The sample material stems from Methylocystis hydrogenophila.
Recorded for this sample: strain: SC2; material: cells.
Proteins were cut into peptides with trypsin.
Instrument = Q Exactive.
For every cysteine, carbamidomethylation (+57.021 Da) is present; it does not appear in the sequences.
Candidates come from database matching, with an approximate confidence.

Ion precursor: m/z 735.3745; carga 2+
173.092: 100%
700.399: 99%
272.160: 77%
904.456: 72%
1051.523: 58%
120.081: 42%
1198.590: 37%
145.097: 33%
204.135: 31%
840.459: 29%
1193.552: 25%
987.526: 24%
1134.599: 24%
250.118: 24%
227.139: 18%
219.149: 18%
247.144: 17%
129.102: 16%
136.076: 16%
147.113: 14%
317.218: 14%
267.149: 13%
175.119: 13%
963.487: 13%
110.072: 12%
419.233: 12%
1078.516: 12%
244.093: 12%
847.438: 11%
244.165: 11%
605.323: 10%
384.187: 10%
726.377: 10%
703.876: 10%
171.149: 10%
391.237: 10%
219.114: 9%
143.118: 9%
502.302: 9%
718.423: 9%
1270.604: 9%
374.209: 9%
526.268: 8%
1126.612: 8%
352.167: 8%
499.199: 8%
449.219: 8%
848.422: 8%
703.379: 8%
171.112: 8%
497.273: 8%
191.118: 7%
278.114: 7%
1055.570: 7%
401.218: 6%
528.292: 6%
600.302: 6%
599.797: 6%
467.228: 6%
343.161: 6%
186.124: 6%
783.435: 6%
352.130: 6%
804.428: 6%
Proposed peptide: TAVFFGM(+15.99)PTGQIGK
Chance of being right: 99%
Theoretical neutral mass: 1468.7384 Da
Explained intensity: 76%
Neutral mass: 1468.734 Da
Order taken from the database: T1-A2, P8-T9, G10-Q11
Peak labels:
- b2+, 173.09
- y7+, 700.40
- b3+, 272.16
- y9+, 904.46
- y10+, 1051.52
- imm. F, 120.08
- y11+, 1198.59
- a2+, 145.10
- y2+, 204.14
- y9-CH4SO+, 840.46
- y10-CH4SO+, 987.53
- y11-CH4SO+, 1134.60
- internal VF-CO, 219.15
- internal VF, 247.14
- y1-H2O+, 129.10
- y1+, 147.11
- y3+, 317.22
- b4+, 419.23
- y8+, 847.44
- a3+, 244.17
- internal PTGQ, 384.19
- precursor-H2O++, 726.38
- precursor-CH4SO++ iso1, 703.88
- a4+, 391.24
- internal AV-CO, 143.12
- y5+, 502.30
- y10++, 526.27
- internal FFG, 352.17
- internal FFGM(+15.99), 499.20
- precursor-CH4SO++, 703.38
- internal AV, 171.11
- internal PTGQI, 497.27
- b4-H2O+, 401.22
- y11++ iso1, 600.30
- y11++, 599.80
- y2-H2O+, 186.12
- y8-CH4SO+, 783.44
- internal FGM(+15.99), 352.13